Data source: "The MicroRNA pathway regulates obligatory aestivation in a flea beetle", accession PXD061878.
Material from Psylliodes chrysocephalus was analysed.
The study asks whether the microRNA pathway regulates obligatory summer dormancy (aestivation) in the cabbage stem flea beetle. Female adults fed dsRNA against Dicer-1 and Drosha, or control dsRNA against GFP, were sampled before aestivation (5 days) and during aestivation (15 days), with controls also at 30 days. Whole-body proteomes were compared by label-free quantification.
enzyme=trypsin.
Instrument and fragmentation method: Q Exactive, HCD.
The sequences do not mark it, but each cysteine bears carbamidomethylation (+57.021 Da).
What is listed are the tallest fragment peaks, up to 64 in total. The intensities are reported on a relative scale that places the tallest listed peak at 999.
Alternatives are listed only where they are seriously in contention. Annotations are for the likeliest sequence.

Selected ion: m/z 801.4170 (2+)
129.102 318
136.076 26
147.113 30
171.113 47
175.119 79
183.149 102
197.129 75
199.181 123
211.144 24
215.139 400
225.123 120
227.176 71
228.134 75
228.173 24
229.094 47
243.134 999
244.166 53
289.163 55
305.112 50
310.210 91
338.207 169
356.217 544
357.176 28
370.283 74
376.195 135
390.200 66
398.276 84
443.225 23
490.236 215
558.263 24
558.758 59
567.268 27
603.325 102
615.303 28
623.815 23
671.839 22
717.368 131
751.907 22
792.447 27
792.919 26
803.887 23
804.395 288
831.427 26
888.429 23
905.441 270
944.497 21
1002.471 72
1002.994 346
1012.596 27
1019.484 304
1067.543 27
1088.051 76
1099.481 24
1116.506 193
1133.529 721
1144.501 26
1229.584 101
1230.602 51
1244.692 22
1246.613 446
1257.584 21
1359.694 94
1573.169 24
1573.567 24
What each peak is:
- 175.119: y(1)+
- 199.181: internal-LI-CO
- 215.139: a(2)+
- 225.123: b(2)-H2O+
- 227.176: internal-LI
- 228.134: internal-IN
- 229.094: internal-NN
- 243.134: b(2)+
- 289.163: y(2)+
- 338.207: b(3)-H2O+
- 356.217: b(3)+
- 376.195: y(3)+
- 443.225: internal-INNT
- 490.236: y(4)+
- 558.263: y(10)-H2O++
- 558.758: y(10)-NH3++
- 567.268: y(10)++
- 603.325: y(5)+
- 615.303: y(11)-NH3++
- 623.815: y(11)++
- 671.839: y(12)-NH3++
- 717.368: y(6)+
- 804.395: y(7)+
- 905.441: y(8)+
- 1019.484: y(9)+
- 1116.506: y(10)-NH3+
- 1133.529: y(10)+
- 1229.584: y(11)-NH3+
- 1246.613: y(11)+
- 1359.694: y(12)+
First choice: ELIINNTSNLNSNR
Assignment confidence: firm
Mods: none
Molecular formula: C65H112N22O25
Mass error: +1.6 ppm
Source protein: Endophilin-A (PSYICH_LOCUS9731, A0A9P0GBG8)
Neutral mass: 1600.819 Da
Residues the ladder does not order: E1-L2